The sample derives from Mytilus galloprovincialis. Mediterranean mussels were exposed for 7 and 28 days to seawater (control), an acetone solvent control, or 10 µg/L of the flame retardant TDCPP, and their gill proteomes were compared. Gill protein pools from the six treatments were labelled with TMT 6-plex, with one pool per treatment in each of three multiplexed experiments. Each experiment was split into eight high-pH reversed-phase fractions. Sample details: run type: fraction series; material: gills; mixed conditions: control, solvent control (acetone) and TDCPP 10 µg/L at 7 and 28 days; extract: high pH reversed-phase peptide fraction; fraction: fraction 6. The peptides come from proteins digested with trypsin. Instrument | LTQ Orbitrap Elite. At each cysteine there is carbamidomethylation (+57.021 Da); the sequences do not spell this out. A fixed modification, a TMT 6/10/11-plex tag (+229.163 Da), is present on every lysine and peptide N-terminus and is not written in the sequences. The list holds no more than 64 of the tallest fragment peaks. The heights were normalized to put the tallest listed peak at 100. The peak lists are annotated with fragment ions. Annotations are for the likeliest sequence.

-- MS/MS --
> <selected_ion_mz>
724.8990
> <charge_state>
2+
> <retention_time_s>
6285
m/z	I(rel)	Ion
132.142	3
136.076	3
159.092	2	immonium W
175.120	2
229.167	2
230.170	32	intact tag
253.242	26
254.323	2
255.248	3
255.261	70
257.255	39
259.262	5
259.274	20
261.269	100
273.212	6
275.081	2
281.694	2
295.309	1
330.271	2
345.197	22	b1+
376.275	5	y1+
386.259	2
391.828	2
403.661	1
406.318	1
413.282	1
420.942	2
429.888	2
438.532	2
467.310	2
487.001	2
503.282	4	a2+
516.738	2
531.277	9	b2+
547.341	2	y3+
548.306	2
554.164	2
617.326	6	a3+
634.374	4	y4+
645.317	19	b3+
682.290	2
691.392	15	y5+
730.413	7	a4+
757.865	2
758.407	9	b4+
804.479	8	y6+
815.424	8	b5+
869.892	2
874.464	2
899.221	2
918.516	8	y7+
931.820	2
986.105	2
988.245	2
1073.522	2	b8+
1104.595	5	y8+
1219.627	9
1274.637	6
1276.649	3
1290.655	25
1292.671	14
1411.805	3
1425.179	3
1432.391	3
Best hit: DWNLGSGNK, probability 0.99
Modifications: only the fixed ones
Molecular formula: C58[13C]8H103N15[15N]2O19
Calculated mass: 1447.7825 Da
Error: +0.6 ppm
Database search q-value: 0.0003
Order not shown by the fragments: G7-N8